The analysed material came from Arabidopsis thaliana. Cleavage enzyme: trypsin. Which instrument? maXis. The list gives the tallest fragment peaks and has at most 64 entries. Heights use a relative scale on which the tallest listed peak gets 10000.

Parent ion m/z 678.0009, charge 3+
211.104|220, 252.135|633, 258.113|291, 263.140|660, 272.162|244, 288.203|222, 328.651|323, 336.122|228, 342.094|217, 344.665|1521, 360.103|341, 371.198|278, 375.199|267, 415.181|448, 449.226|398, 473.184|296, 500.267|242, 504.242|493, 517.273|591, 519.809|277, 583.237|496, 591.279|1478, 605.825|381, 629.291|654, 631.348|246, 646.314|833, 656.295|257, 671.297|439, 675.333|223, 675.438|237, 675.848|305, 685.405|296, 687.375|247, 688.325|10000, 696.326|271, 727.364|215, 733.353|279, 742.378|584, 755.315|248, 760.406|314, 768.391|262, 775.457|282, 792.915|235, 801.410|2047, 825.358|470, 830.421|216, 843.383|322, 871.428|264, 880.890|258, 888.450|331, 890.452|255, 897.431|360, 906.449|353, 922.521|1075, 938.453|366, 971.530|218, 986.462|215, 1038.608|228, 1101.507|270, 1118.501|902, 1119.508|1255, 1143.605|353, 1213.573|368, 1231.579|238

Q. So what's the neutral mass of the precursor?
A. A neutral mass of 2030.981 Da follows from (m/z − 1.00728) × 3.

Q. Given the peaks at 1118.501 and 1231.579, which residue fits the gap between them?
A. Taking the difference yields 113.078, in agreement with leucine or isoleucine (L/I), residue mass 113.084.

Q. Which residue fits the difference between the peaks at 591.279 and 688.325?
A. They sit 97.046 apart, and that matches proline (P) (residue mass 97.053).

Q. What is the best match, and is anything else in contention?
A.
* QFIQELEDDILPSEAER [99%]

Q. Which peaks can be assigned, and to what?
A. int(EDD-H2O) (342.094) | y6^2+ (344.665) | int(EDD) (360.103) | y3 (375.199) | int(LEDD) (473.184) | y4 (504.242) | b4 (517.273) | y5 (591.279) | b5-NH3 (629.291) | b5 (646.314) | y6-NH3 (671.297) | y6 (688.325) | b6-NH3 (742.378) | y7 (801.410) | b7-NH3 (871.428) | b7 (888.450) | b8-NH3 (986.462) | b9 (1118.501) | b9 isotope (1119.508) | b10-H2O (1213.573) | b10 (1231.579)

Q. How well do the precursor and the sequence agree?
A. We calculate m/z 678.0005, so the error is +0.6 ppm.

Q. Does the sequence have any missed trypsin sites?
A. Count: 0.

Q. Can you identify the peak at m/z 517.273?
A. The peak at m/z 517.273 is the ion b4, which here means the first 4 residues (QFIQ), charge 1+.